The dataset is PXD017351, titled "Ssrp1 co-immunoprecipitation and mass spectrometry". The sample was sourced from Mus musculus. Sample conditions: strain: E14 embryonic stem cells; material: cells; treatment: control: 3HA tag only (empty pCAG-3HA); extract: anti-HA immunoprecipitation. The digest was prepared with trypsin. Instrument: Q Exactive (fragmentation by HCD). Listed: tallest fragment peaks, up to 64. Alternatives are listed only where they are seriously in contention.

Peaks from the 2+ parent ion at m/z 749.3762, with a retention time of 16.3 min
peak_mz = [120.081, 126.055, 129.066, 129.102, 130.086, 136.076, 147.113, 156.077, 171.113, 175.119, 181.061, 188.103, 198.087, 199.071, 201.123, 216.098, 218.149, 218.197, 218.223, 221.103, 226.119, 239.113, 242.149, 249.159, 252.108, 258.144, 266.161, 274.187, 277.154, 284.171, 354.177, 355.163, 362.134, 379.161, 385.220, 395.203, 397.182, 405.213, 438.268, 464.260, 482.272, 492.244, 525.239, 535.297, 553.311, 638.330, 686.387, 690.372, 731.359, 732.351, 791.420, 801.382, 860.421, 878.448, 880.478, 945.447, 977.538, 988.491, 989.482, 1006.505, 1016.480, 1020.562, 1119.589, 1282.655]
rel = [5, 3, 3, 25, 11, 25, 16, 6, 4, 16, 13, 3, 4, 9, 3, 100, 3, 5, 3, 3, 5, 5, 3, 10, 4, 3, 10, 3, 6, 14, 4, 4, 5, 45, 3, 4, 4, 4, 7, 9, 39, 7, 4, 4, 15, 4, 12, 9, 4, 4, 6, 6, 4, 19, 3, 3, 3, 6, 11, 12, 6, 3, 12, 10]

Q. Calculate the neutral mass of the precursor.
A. 1496.738 Da, calculated as (m/z − 1.00728) × 2.

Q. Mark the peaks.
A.
216.098: b2
379.161: b3
482.272: y4
129.102: y1-H2O
136.076: Imm-Y
878.448: y8
147.113: y1
553.311: y5
284.171: y2
1006.505: y9
1119.589: y10
989.482: y9-NH3
130.086: y1-NH3
266.161: y2-H2O
1282.655: y11
249.159: YL-CO internal
464.260: y4-H2O
199.071: b2-NH3
690.372: y6
492.244: b4
791.420: y7
988.491: y9-H2O
1016.480: b9
277.154: YL internal
362.134: b3-NH3
239.113: TH internal
535.297: y5-H2O
405.213: QYL internal
198.087: b2-H2O
397.182: STHA internal
385.220: y3
242.149: LQ internal
221.103: TH-H2O internal
945.447: b8
188.103: a2

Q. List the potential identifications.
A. SQYLQSTHAPTHK (99%)

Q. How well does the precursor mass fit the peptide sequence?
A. Taking 749.3759 as the calculated m/z, the error equals +0.4 ppm.

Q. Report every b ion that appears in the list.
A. b2, b3, b4, b8 and b9.